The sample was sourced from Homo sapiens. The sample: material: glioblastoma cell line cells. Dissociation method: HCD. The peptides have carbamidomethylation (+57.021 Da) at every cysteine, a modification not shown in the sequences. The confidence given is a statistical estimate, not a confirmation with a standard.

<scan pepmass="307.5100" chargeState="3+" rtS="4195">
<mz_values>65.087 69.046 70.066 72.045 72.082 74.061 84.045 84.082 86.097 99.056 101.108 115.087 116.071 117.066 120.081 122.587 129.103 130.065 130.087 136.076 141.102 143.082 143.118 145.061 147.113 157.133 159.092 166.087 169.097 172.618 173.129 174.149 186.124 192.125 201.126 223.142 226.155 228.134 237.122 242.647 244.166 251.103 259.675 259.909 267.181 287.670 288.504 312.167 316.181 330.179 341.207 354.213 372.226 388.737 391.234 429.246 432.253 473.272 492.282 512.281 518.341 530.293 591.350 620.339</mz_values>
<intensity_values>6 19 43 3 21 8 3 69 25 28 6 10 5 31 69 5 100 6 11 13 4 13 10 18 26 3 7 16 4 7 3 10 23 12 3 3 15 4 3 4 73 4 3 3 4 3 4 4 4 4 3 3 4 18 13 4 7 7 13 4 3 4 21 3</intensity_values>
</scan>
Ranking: {"GSGKVTFPK": 0.90}
Modified residues: none; Monoisotopic mass: 919.5127 Da; Bond coverage: 7 of 8
Fragment annotation: 70.066 is imm. P | 72.082 is imm. V | 74.061 is y1^2 | 84.082 is imm. K-NH3 | 101.108 is imm. K | 117.066 is a2 | 120.081 is imm. F | 122.587 is y2^2 | 129.103 is y1-H2O | 130.087 is y1-NH3 | 145.061 is b2 | 147.113 is y1 | 186.124 is int(GK) | 226.155 is y2-H2O | 244.166 is y2 | 288.504 is y8^3 | 312.167 is b4-H2O | 330.179 is b4 | 372.226 is int(SGKV) | 388.737 is y7^2 | 391.234 is y3 | 429.246 is b5 | 432.253 is y8^2 | 492.282 is y4 | 512.281 is b6-H2O | 530.293 is b6 | 591.350 is y5